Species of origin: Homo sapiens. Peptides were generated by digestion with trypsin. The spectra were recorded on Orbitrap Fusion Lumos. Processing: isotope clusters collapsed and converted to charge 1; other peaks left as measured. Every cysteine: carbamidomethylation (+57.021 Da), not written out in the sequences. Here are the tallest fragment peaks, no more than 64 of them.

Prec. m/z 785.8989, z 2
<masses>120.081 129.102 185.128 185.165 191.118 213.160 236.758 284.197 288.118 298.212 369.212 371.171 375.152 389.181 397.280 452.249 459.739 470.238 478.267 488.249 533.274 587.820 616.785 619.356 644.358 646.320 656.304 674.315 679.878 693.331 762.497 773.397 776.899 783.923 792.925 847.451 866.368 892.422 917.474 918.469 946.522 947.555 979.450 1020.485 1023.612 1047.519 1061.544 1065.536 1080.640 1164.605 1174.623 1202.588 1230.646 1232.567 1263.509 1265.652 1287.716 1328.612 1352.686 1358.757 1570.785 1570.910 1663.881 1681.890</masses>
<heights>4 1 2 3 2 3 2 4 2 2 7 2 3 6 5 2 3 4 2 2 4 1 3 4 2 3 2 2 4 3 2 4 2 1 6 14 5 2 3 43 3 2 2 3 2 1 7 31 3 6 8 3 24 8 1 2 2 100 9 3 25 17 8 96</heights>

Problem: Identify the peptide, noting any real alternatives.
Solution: FASTVFPSDHIPSR[Label:13C(6)15N(4)] (confidence 0.99)

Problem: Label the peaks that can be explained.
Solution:
y8: 918.469
y9: 1065.536
precursor: 1570.785
y12: 1352.686
y3: 369.212
y10: 1164.605
b4-H2O: 389.181
y9++: 533.274
imm(F): 120.081
y5: 619.356
y8++: 459.739
b11: 1202.588
a2: 191.118
y1: 185.128
precursor-H2O++: 776.899
b5-H2O: 488.249
y11: 1265.652
y9-H2O: 1047.519